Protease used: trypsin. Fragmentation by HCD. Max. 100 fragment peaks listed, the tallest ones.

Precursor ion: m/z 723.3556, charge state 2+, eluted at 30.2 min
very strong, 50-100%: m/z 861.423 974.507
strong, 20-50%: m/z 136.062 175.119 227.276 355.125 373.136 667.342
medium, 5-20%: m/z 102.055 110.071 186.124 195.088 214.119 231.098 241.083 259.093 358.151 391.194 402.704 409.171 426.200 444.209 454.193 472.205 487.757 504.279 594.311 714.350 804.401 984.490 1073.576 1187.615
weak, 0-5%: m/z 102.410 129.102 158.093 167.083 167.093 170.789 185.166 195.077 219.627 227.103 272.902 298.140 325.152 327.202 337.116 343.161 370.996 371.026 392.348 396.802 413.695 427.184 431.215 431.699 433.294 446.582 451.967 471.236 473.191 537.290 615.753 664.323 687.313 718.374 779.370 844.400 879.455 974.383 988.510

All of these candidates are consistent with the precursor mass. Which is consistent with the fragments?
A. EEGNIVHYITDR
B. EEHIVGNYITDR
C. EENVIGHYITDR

C. Ion types: b and y; matched: 10 for A, 8 for B and 18 for C.

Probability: 0.99
Explained peaks:
102.06	a1
110.07	H immonium
158.09	y1-NH3
167.09	GH-CO internal
175.12	y1
186.12	NV-CO internal
195.09	GH internal
214.12	NV internal
231.10	a2
241.08	b2-H2O
259.09	b2
325.15	ENV-H2O internal
327.20	NVI internal
343.16	ENV internal
355.13	b3-H2O
358.15	GHY internal
373.14	b3
391.19	y3
402.70	y6++
431.22	y7++
444.21	a4
454.19	b4-H2O
471.24	IGHY internal
472.21	b4
487.76	y8++
504.28	y4
537.29	y9++
594.31	y10++
667.34	y5
714.35	precursor-H2O++
779.37	b7
804.40	y6
844.40	y7-NH3
861.42	y7
974.51	y8
1073.58	y9
1187.62	y10